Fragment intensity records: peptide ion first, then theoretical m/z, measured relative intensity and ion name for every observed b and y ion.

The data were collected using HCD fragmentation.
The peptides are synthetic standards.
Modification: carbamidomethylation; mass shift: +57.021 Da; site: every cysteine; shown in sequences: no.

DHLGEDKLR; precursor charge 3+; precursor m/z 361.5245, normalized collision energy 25
175.119 | 0.44 [y1]
208.653 | 0.22 [y3 2+]
253.093 | 0.49 [b2]
266.166 | 0.73 [y4 2+]
288.203 | 0.78 [y2]
359.198 | 0.84 [y6 2+]
366.177 | 0.14 [b3]
415.740 | 1.00 [y7 2+]
416.298 | 0.19 [y3]
423.199 | 0.12 [b4]
484.270 | 0.10 [y8 2+]
531.325 | 0.19 [y4]
552.241 | 0.20 [b5]
660.367 | 0.07 [y5]
667.268 | 0.11 [b6]
717.389 | 0.19 [y6]

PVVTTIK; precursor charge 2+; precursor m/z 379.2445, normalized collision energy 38
147.113 | 0.94 [y1]
197.128 | 1.00 [b2]
260.197 | 0.52 [y2]
296.197 | 0.33 [b3]
361.245 | 0.36 [y3]
397.245 | 0.20 [b4]
462.292 | 0.49 [y4]
498.292 | 0.03 [b5]
561.361 | 0.43 [y5]
660.429 | 0.22 [y6]

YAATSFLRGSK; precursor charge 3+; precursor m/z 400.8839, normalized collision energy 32
147.113 | 0.13 [y1]
234.145 | 0.03 [y2]
235.108 | 0.37 [b2]
291.166 | 0.08 [y3]
306.145 | 0.02 [b3]
354.214 | 0.16 [y6 2+]
397.730 | 0.44 [y7 2+]
407.193 | 0.01 [b4]
447.267 | 0.15 [y4]
448.253 | 0.52 [y8 2+]
483.772 | 0.28 [y9 2+]
519.291 | 0.12 [y10 2+]
560.352 | 0.43 [y5]
707.420 | 0.58 [y6]
794.452 | 1.00 [y7]
895.500 | 0.35 [y8]
966.537 | 0.03 [y9]

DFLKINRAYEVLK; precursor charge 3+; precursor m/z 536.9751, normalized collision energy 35
147.113 | 0.77 [y1]
260.197 | 0.34 [y2]
263.103 | 0.65 [b2]
359.265 | 0.10 [y3]
376.187 | 0.09 [b3]
439.758 | 0.01 [y7 2+]
444.259 | 0.04 [b7 2+]
496.780 | 0.12 [y8 2+]
504.282 | 0.02 [b4]
553.322 | 0.57 [y9 2+]
561.309 | 0.07 [b9 2+]
617.366 | 1.00 [b5]
617.369 | 1.00 [y10 2+]
625.830 | 0.52 [b10 2+]
651.371 | 0.02 [y5]
673.911 | 0.85 [y11 2+]
675.364 | 0.22 [b11 2+]
722.408 | 0.03 [y6]
731.906 | 0.03 [b12 2+]
887.510 | 0.01 [b7]
958.547 | 0.02 [b8]
992.552 | 0.02 [y8]
1105.636 | 0.05 [y9]
1121.610 | 0.01 [b9]
1250.653 | 0.07 [b10]
1349.721 | 0.02 [b11]

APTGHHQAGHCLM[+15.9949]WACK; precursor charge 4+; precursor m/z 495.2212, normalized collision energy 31
147.113 | 0.18 [y1]
169.097 | 0.19 [b2]
301.146 | 0.03 [b6 2+]
307.143 | 0.28 [y2]
378.181 | 0.16 [y3]
385.502 | 0.03 [b11 3+]
400.694 | 0.02 [b8 2+]
492.709 | 0.05 [y7 2+]
505.553 | 0.19 [y12 3+]
551.240 | 0.23 [y13 3+]
561.238 | 0.04 [y8 2+]
564.260 | 0.24 [y4]
570.247 | 0.13 [y14 3+]
589.749 | 0.04 [y9 2+]
603.929 | 1.00 [y15 3+]
625.267 | 0.16 [y10 2+]
636.280 | 0.50 [y16 3+]
707.809 | 0.11 [b13 2+]
711.295 | 0.24 [y5]
757.826 | 0.24 [y12 2+]
800.848 | 0.09 [b14 2+]
824.379 | 0.11 [y6]
984.410 | 0.10 [y7]

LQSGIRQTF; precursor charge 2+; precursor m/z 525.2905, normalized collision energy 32
166.086 | 0.05 [y1]
242.150 | 0.20 [b2]
267.134 | 0.03 [y2]
329.182 | 0.02 [b3]
386.203 | 0.01 [b4]
392.227 | 0.01 [b7 2+]
468.749 | 0.01 [y8 2+]
551.294 | 0.05 [y4]
655.389 | 0.01 [b6]
664.378 | 0.02 [y5]
721.399 | 0.13 [y6]
783.447 | 0.02 [b7]
808.431 | 1.00 [y7]
884.495 | 0.01 [b8]
936.490 | 0.08 [y8]

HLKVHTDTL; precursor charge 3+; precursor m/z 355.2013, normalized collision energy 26
132.102 | 0.52 [y1]
233.150 | 0.03 [y2]
251.150 | 0.35 [b2]
308.190 | 0.17 [b5 2+]
358.714 | 0.13 [b6 2+]
407.227 | 0.29 [y7 2+]
416.227 | 0.85 [b7 2+]
466.751 | 1.00 [b8 2+]
478.314 | 0.05 [b4]
615.373 | 0.04 [b5]

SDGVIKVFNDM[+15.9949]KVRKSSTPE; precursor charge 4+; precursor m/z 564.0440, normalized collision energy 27
148.060 | 0.22 [y1]
203.066 | 0.27 [b2]
245.113 | 0.19 [y2]
260.088 | 0.08 [b3]
359.156 | 0.05 [b4]
393.545 | 0.01 [y10 3+]
472.240 | 0.01 [b5]
518.924 | 0.01 [y13 3+]
538.275 | 0.01 [b10 2+]
551.947 | 0.02 [y14 3+]
589.814 | 0.03 [y10 2+]
594.645 | 0.06 [y15 3+]
600.335 | 0.01 [b6]
632.340 | 0.34 [y16 3+]
647.327 | 0.04 [y11 2+]
665.363 | 0.08 [y17 3+]
670.354 | 0.08 [b18 3+]
684.370 | 1.00 [y18 3+]
699.404 | 0.01 [b7]
704.348 | 0.06 [y12 2+]
722.712 | 0.23 [y19 3+]
777.883 | 0.05 [y13 2+]
827.417 | 0.07 [y14 2+]
891.464 | 0.02 [y15 2+]

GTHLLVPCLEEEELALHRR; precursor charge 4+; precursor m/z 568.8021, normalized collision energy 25
159.076 | 0.02 [b2]
175.119 | 0.08 [y1]
359.716 | 0.07 [b7 2+]
409.219 | 0.06 [b4]
439.731 | 0.08 [b8 2+]
465.584 | 0.03 [y11 3+]
496.273 | 0.05 [b9 2+]
512.288 | 0.04 [y8 2+]
522.303 | 0.14 [b5]
551.279 | 1.00 [y13 3+]
576.810 | 0.22 [y9 2+]
621.372 | 0.38 [b6]
641.331 | 0.49 [y10 2+]
697.873 | 0.43 [y11 2+]
777.888 | 0.16 [y12 2+]
826.415 | 0.44 [y13 2+]
878.455 | 0.09 [b8]

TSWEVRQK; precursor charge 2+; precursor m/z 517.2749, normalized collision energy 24
147.113 | 0.05 [y1]
189.087 | 0.19 [b2]
275.171 | 0.02 [y2]
330.195 | 0.01 [y5 2+]
375.166 | 0.04 [b3]
423.235 | 1.00 [y6 2+]
431.272 | 0.12 [y3]
444.222 | 0.01 [b7 2+]
466.751 | 0.34 [y7 2+]
504.209 | 0.08 [b4]
530.341 | 0.24 [y4]
603.277 | 0.01 [b5]
659.383 | 0.30 [y5]
759.378 | 0.04 [b6]
845.463 | 0.34 [y6]
887.437 | 0.06 [b7]
932.495 | 0.03 [y7]

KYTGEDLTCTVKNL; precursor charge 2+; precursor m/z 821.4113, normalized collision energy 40
132.102 | 0.08 [y1]
246.145 | 0.35 [y2]
292.166 | 0.48 [b2]
374.240 | 0.90 [y3]
393.213 | 0.24 [b3]
450.235 | 0.09 [b4]
454.722 | 0.11 [b8 2+]
473.308 | 0.07 [y4]
579.277 | 0.23 [b5]
694.304 | 1.00 [b6]
807.388 | 0.55 [b7]
908.436 | 0.23 [b8]
1068.467 | 0.09 [b9]
1169.514 | 0.12 [b10]

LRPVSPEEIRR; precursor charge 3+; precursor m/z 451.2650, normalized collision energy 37
175.119 | 0.71 [y1]
222.656 | 0.64 [y3 2+]
270.192 | 0.35 [b2]
277.176 | 0.03 [b5 2+]
287.177 | 0.27 [y4 2+]
325.703 | 0.02 [b6 2+]
331.220 | 0.04 [y2]
351.698 | 0.02 [y5 2+]
367.245 | 0.02 [b3]
400.225 | 0.27 [y6 2+]
443.741 | 0.42 [y7 2+]
444.304 | 0.09 [y3]
454.745 | 0.01 [b8 2+]
466.314 | 0.21 [b4]
493.275 | 0.19 [y8 2+]
541.801 | 1.00 [y9 2+]
553.346 | 0.46 [b5]
573.347 | 0.07 [y4]
589.338 | 0.06 [b10 2+]
702.389 | 0.05 [y5]
779.441 | 0.19 [b7]
799.442 | 0.12 [y6]
886.474 | 0.12 [y7]
908.484 | 0.19 [b8]
985.543 | 0.03 [y8]

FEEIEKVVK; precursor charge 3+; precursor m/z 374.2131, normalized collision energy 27
147.113 | 1.00 [y1]
173.128 | 0.20 [y3 2+]
246.181 | 0.32 [y2]
277.118 | 0.25 [b2]
345.250 | 0.27 [y3]
358.239 | 0.27 [y6 2+]
406.161 | 0.24 [b3]
422.761 | 0.26 [y7 2+]
473.345 | 0.39 [y4]
487.282 | 0.41 [y8 2+]
602.387 | 0.56 [y5]
715.471 | 0.44 [y6]